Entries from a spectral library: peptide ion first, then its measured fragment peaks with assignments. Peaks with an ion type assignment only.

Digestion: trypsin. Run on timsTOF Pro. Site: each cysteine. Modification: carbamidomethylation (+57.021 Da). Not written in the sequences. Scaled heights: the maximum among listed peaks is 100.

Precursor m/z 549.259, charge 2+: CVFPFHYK
310.172	19 <y(2)>
407.166	18 <b(3)>
447.228	53 <y(3)>
529.245	17 <int. FPFH>
545.243	18 <int. PFHY>
594.294	21 <y(4)>
691.345	57 <y(5)>
821.377	12 <y(6)-NH3>
838.414	100 <y(6)>
Probability correct: 0.99

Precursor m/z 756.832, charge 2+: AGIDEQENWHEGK
315.168	24 <y(3)-H2O>
470.233	31 <y(4)>
627.757	20 <y(10)-NH3²⁺>
636.267	77 <y(10)²⁺>
636.764	100 <y(10)²⁺ iso1>
656.307	81 <y(5)>
692.808	49 <y(11)²⁺>
712.325	22 <y(12)-H2O²⁺>
747.826	42 <precursor-H2O²⁺>
748.318	72 <precursor-NH3²⁺>
770.342	80 <y(6)>
840.330	22 <b(8)-NH3>
899.391	42 <y(7)>
1027.446	71 <y(8)>
1271.543	22 <y(10)>
1309.535	40 <b(11)>
Probability correct: 0.99

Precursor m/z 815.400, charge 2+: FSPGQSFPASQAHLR
283.137	7 <int. PGQ>
370.167	14 <int. SPGQ>
489.238	6 <a(5)>
496.298	11 <y(4)>
513.770	5 <y(9)²⁺>
517.230	12 <b(5)>
624.349	6 <y(5)>
698.352	91 <y(13)²⁺>
698.854	100 <y(13)²⁺ iso1>
711.379	10 <y(6)>
723.338	7 <a(7)>
733.352	5 <y(14)-NH3²⁺>
734.324	5 <b(7)-NH3>
741.869	5 <y(14)²⁺>
751.337	11 <b(7)>
782.420	5 <y(7)>
806.904	6 <precursor-NH3²⁺>
879.469	69 <y(8)>
1026.549	7 <y(9)>
1113.555	11 <y(10)>
1298.627	6 <y(12)>
Probability correct: 0.99

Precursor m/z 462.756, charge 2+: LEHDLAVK
380.188	22 <b(3)>
397.207	8 <y(7)-H2O²⁺>
430.293	5 <y(4)>
437.207	87 <int. HDLA>
477.207	6 <b(4)-H2O>
495.212	100 <b(4)>
545.323	38 <y(5)>
661.319	6 <b(6)-H2O>
679.333	59 <b(6)>
682.381	52 <y(6)>
Probability correct: 0.95

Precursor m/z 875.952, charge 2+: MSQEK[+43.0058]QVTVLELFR
322.182	21 <y(2)>
329.119	19 <b(3)-H2O>
435.269	49 <y(3)>
476.179	13 <b(4)>
516.234	34 <int. SQEK[+43.0058]>
564.302	64 <y(4)>
630.247	33 <b(5)-NH3>
647.278	37 <b(5)>
677.389	100 <y(5)>
775.342	32 <b(6)>
776.460	59 <y(6)>
801.927	15 <y(13)-NH3²⁺>
810.437	13 <y(13)²⁺>
857.367	31 <b(7)-NH3>
867.447	56 <precursor-NH3²⁺>
976.568	74 <y(8)>
1087.613	24 <y(9)-NH3>
1104.629	54 <y(9)>
Probability correct: 0.90